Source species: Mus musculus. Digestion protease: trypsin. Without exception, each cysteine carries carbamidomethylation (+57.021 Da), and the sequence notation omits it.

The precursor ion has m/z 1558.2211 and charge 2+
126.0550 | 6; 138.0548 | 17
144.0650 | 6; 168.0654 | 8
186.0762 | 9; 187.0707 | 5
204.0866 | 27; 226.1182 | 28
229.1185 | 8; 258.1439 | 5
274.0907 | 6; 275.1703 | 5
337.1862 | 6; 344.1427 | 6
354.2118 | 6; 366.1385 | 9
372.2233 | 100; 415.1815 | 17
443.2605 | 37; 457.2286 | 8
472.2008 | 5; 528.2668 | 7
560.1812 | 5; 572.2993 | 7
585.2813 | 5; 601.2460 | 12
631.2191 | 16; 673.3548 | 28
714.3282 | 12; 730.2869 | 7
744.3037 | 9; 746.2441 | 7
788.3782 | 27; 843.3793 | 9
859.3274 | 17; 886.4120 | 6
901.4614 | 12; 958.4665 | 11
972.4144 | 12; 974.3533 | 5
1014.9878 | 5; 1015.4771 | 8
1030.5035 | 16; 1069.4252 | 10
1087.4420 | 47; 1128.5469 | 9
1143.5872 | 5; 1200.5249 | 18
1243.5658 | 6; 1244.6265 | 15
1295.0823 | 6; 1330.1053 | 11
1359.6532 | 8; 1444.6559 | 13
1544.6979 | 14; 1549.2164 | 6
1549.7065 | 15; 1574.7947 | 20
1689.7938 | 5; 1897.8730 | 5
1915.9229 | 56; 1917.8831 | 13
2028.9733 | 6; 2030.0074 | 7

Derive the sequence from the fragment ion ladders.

In neutral form, the 2+ precursor at m/z 1558.2211 has a mass of 3114.428 Da.

y series, read from the C-terminus, starting from water plus a proton (19.018):
y2 275.1703: +256.1525 = possibly K + Q
y3 372.2233: +97.0530 = P
y4 443.2605: +71.0372 = A
y5 572.2993: +129.0388 = E
y6 673.3548: +101.0555 = T
y7 788.3782: +115.0234 = D
y8 901.4614: +113.0832 = L/I
y9 1030.5035: +129.0421 = E
y10 1143.5872: +113.0837 = L/I
y11 1244.6265: +101.0393 = T
y12 1359.6532: +115.0267 = D
y14 1574.7947: +215.1415 = possibly K + S
y? 1915.9229: +341.1282 = residues not identified by this step
From the last y ion up to MH+: 1199.51 = residues not identified by this step

We read the b series from the N-terminus, starting from a proton (1.007):
b2 229.1185: +228.1112 = possibly D + L/I, or E + V, or M + P
b4 457.2286: +228.1101 = possibly D + L/I, or E + V, or M + P
b5 528.2668: +71.0382 = A
b6 585.2813: +57.0145 = G
b7 714.3282: +129.0469 = E
b8 843.3793: +129.0511 = E
b9 972.4144: +129.0351 = E
b10 1087.4420: +115.0276 = D
b11 1200.5249: +113.0829 = L/I

These singly charged ions give only part of the sequence: <228.1112><228.1101>AGEEEDL<341.1282><215.1415>DTLELDTEAP<256.1525>. L = Leu or Ile.

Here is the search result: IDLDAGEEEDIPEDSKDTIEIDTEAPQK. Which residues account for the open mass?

The gap of 228.1112 is ID, calculated 228.111.
The gap of 228.1101 is LD, calculated 228.111.
The gap of 341.1282 is PED, calculated 341.122.
The gap of 215.1415 is SK, calculated 215.127.
The gap of 256.1525 is QK, calculated 256.154.
Whole peptide: calculated 3114.425 Da, measured 3114.428.

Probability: 99%
Marked peaks: 372.2233 = y3+, 1915.9229 = y17+, 1087.4420 = b10+, 443.2605 = y4+, 226.1182 = internal-PQ, 673.3548 = y6+, 788.3782 = y7+, 1574.7947 = y14+, 1200.5249 = b11+, 415.1815 = internal-DLDA, 1030.5035 = y9+, 1549.7065 = p-NH3++, 1244.6265 = y11+, 714.3282 = b7+, 972.4144 = b9+, 901.4614 = y8+, 958.4665 = y17++, 1330.1053 = y24++, 1069.4252 = b10-H2O+, 843.3793 = b8+, 1359.6532 = y12+, 229.1185 = b2+, 457.2286 = b4+, 528.2668 = b5+, 572.2993 = y5+, 2028.9733 = y18+, 344.1427 = internal-DLD, 1549.2164 = p-H2O++, 354.2118 = y3-H2O+, 258.1439 = y2-NH3+, 1014.9878 = y18++, 1689.7938 = y15+, 585.2813 = b6+, 187.0707 = internal-DA, 275.1703 = y2+, 1143.5872 = y10+, 1897.8730 = y17-H2O+